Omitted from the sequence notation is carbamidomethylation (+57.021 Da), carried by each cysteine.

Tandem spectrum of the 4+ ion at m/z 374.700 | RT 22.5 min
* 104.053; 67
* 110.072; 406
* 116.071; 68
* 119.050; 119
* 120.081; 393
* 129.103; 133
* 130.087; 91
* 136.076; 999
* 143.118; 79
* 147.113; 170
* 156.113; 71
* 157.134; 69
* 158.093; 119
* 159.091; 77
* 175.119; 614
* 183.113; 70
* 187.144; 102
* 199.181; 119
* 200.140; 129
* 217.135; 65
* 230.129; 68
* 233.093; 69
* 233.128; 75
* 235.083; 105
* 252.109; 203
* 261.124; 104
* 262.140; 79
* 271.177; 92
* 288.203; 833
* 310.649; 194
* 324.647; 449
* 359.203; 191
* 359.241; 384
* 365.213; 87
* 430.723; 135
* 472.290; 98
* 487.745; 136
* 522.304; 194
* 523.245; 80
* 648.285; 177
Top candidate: NHTGTHVLNYALR
Probability correct: 99%
Formula: C65H102N22O19; Cleavages seen: 7 of 12; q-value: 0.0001; Measured neutral mass: 1494.771 Da; Order taken from the database: N1-H2, T3-H6, V7-L8
Fragment annotation: 136.08 -> immonium Y, 288.20 -> y(2), 175.12 -> y(1), 324.65 -> b(6)^2, 110.07 -> immonium H, 359.24 -> y(3), 252.11 -> b(2), 522.30 -> y(4), 648.29 -> b(6), 487.75 -> b(9)^2, 430.72 -> b(8)^2, 158.09 -> y(1)-17, 235.08 -> b(2)-17, 271.18 -> y(2)-17

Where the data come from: The digesting enzyme was trypsin. Note that fragmentation was by HCD.